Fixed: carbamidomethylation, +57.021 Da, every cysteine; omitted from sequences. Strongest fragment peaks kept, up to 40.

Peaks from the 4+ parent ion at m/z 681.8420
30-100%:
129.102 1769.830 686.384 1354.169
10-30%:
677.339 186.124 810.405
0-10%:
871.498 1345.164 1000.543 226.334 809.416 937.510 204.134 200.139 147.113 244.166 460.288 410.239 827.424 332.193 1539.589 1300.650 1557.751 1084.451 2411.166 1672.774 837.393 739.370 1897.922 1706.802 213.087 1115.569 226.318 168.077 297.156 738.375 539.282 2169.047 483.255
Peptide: QGKLEEAAKPDEQGQDEGKPEKQGK
ID confidence: 99%
Modified residues: none; Elemental formula: C113H186N34O44; Calculated monoisotopic mass: 2723.3362 Da; Share of listed intensity explained: 82%; Cleavages seen: 15 of 24; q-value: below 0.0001; Source protein: Transcription elongation factor A like 3 (Tceal6, M0RBL8); Taxon: Rattus norvegicus; Precursor neutral mass: 2723.339 Da; Order not fixed by the main ion series: Q1-K3, L4-E5, E6-A8, E12-Q13, G14-Q15, G18-K19, P20-E21
Fragment ions:
y1-H2O: 129.102
y16: 1769.830
y6: 686.384
p-H2O++++: 677.339
y2-H2O: 186.124
b8-NH3: 810.405
y8: 871.498
y9: 1000.543
b8-H2O: 809.416
b9-H2O: 937.510
y2: 204.134
AK internal: 200.139
y1: 147.113
y4: 460.288
b4-NH3: 410.239
b8: 827.424
y3: 332.193
y12: 1300.650
y14: 1557.751
y22: 2411.166
y15: 1672.774
b7-NH3: 739.370
y17: 1897.922
b16-H2O: 1706.802
PD internal: 213.087
y10: 1115.569
b2-H2O: 168.077
b3-NH3: 297.156
b7-H2O: 738.375
b5-NH3: 539.282
y20: 2169.047
PEKQ internal: 483.255

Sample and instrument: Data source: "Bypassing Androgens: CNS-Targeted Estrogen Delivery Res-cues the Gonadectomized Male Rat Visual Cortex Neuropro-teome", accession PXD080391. The sample was prepared from Rattus norvegicus. The sample: strain: Brown Norway; material: visual cortex; treatment: orchiectomy. Peptides were produced with trypsin as the protease. Measurements were performed with Orbitrap Exploris 480 as the instrument.